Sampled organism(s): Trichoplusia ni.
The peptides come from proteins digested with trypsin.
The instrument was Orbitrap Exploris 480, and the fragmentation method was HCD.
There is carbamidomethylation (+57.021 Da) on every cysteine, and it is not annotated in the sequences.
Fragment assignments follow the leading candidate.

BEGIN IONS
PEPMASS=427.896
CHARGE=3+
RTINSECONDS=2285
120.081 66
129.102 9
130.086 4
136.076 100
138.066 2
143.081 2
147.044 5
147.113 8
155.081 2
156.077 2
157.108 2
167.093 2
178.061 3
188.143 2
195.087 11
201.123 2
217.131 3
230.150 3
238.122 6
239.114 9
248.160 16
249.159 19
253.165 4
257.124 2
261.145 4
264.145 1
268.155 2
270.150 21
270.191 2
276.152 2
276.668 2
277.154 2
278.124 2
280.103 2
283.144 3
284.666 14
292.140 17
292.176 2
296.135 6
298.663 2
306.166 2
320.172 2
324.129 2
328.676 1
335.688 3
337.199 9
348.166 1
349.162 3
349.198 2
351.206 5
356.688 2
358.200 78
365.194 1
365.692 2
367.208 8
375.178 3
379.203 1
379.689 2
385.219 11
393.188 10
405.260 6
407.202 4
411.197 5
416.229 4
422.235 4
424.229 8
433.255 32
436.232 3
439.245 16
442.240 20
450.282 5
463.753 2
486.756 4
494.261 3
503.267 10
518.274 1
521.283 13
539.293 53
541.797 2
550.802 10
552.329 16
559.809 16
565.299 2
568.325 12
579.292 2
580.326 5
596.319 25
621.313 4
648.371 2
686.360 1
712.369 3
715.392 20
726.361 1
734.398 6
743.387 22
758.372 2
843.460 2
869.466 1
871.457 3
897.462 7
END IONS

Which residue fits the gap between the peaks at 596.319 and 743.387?
The gap is 147.068, which matches phenylalanine (F), residue mass 147.068.

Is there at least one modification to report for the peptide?
No, none to report.

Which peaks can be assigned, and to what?
y1 (147.113) | y2 (248.160) | y3 (385.219) | y4 (442.240) | y5 (539.293) | y5²⁺ (270.150) | y6 (686.360) | y8²⁺ (503.267) | y9²⁺ (559.809) | b2 (277.154) | b3 (433.255) | b3²⁺ (217.131) | b4 (596.319) | b4²⁺ (298.663) | b5 (743.387) | b7 (897.462) | y1-H2O (129.102) | y1-NH3 (130.086) | y2-H2O (230.150) | y3-H2O (367.208) | y4-H2O (424.229) | y5-H2O (521.283) | y5-H2O²⁺ (261.145) | y8-H2O²⁺ (494.261) | y9-H2O²⁺ (550.802) | b3-NH3 (416.229) | b4-NH3 (579.292) | b5-NH3 (726.361) | a2 (249.159) | a3 (405.260) | a4 (568.325) | a5 (715.392) | a7 (869.466) | int(PG) (155.081) | int(GH-CO) (167.093) | int(GH) (195.087) | int(HT) (239.114) | int(IR) (270.191) | int(GHT-H2O) (278.124) | int(PGH) (292.140) | int(RY-CO) (292.176) | int(GHT) (296.135) | int(RY) (320.172) | int(PGHT) (393.188) | int(IRYF) (580.326) | Imm-F (120.081) | Imm-Y (136.076)

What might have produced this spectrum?
YIRYFPGHTK
Confidence: 0.99

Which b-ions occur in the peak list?
b2, b3, b4, b5 and b7.